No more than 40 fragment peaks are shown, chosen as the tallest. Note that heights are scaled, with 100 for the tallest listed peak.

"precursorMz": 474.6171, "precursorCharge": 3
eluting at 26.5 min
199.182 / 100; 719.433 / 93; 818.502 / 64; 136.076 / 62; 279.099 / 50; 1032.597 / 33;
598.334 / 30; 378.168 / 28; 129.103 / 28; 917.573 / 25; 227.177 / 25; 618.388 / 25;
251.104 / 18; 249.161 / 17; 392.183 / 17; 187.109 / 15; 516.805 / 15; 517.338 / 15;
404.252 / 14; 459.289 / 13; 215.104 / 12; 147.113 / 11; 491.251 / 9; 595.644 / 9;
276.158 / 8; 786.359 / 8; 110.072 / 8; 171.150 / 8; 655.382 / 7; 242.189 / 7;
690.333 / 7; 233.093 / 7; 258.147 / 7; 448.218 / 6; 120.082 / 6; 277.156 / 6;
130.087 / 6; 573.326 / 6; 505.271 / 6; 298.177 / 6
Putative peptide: LLYDVVTTLKEK, 0.99
Mods: none | Calculated mass: 1420.8177 Da | Bonds covered: 10 of 11 | Taxon: Acididesulfobacillus acetoxydans | Neutral mass: 1420.829 Da
Peak labels:
199.182 / 100 (a2); 719.433 / 93 (y6); 818.502 / 64 (y7); 136.076 / 62 (imm Y); 279.099 / 50 (int(YD)); 1032.597 / 33 (y9);
598.334 / 30 (y10++); 378.168 / 28 (int(YDV)); 129.103 / 28 (y1-H2O); 917.573 / 25 (y8); 227.177 / 25 (b2); 618.388 / 25 (y5);
251.104 / 18 (int(YD-CO)); 249.161 / 17 (int(LY-CO)); 392.183 / 17 (int(LYD)); 187.109 / 15 (int(DV-CO)); 516.805 / 15 (y9++); 517.338 / 15 (y4);
404.252 / 14 (y3); 459.289 / 13 (y8++); 215.104 / 12 (int(DV)); 147.113 / 11 (y1); 491.251 / 9 (int(LYDV)); 595.644 / 9 (?);
276.158 / 8 (y2); 786.359 / 8 (?); 110.072 / 8 (?); 171.150 / 8 (?); 655.382 / 7 (?); 242.189 / 7 (int(LK));
690.333 / 7 (?); 233.093 / 7 (?); 258.147 / 7 (y2-H2O); 448.218 / 6 (?); 120.082 / 6 (?); 277.156 / 6 (int(LY));
130.087 / 6 (y1-NH3); 573.326 / 6 (?); 505.271 / 6 (b4); 298.177 / 6 (?)

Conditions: The material is from Acididesulfobacillus acetoxydans. Sample details: strain: DSM 29876; material: cells; medium: anoxic basal medium with glycerol and yeast extract; time: mid-exponential phase; treatment: nitrate as electron acceptor (20 mM nitrate). The enzyme used for digestion was trypsin. MS2 spectra: HCD, acquired on Orbitrap Exploris 480.